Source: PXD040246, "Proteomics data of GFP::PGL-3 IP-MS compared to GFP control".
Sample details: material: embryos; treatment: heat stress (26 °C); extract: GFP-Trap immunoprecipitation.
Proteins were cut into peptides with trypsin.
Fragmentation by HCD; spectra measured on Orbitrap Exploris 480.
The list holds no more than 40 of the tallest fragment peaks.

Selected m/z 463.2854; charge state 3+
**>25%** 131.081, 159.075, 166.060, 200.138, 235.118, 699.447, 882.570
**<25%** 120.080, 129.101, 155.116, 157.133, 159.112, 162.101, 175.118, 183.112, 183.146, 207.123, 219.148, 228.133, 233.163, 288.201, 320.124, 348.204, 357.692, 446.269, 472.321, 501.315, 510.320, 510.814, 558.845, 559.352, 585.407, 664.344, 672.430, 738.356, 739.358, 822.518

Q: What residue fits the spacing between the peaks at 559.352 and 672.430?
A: The two peaks differ by 113.078; this matches leucine or isoleucine (L/I), residue mass 113.084.

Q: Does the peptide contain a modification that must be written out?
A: No, nothing to report.

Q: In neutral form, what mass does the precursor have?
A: Taking the proton mass 1.00728 off the m/z and then multiplying by 3 gives 1386.834 Da.

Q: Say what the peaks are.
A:
* 175.118 = y1
* 288.201 = y2
* 446.269 = y4
* 559.352 = y5
* 672.430 = y6
* 882.570 = y8
* 510.320 = y9^2
* 558.845 = y10^2
* 159.075 = b2
* 501.315 = y9-H2O^2
* 131.081 = a2
* 207.123 = internal PH-CO
* 235.118 = internal PH

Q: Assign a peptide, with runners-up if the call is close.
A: SAIPHPLILGTIR
Conf.: 0.99

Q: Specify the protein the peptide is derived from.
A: COP9 signalosome complex subunit 2 (csn-2, O01422), residues 226 to 238.

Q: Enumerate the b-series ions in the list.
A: b2.

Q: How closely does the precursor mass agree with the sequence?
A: That is an error of -0.3 ppm, since the calculated m/z is 463.2855.

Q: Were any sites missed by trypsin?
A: Count: 0.